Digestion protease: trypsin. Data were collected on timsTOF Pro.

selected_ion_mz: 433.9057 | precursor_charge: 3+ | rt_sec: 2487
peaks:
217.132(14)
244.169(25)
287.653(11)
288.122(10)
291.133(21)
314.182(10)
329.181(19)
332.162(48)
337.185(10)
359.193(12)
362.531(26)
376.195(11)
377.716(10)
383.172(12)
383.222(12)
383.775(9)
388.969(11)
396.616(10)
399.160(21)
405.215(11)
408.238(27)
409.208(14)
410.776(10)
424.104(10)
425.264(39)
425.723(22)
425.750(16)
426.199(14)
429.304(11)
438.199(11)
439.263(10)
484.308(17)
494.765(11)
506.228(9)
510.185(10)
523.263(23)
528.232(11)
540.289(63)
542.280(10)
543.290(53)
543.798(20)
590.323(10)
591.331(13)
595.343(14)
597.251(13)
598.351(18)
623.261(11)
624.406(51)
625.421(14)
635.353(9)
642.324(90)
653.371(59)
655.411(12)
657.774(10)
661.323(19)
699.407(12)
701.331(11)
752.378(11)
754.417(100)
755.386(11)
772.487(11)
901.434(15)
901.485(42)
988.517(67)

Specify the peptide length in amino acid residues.
Number of residues: 11.

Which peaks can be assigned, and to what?
y3 = 425.264, y4 = 540.289, y5 = 653.371, y6 = 754.417, y6 2+ = 377.716, y7 = 901.485, y8 = 988.517, y8 2+ = 494.765, y9 2+ = 543.290, y9 3+ = 362.531, y3-NH3 = 408.238, y4-NH3 = 523.263, y5-H2O = 635.353, PSF internal = 332.162, PSFTID internal = 661.323

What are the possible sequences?
TIPSFTIDHIR, probability 99%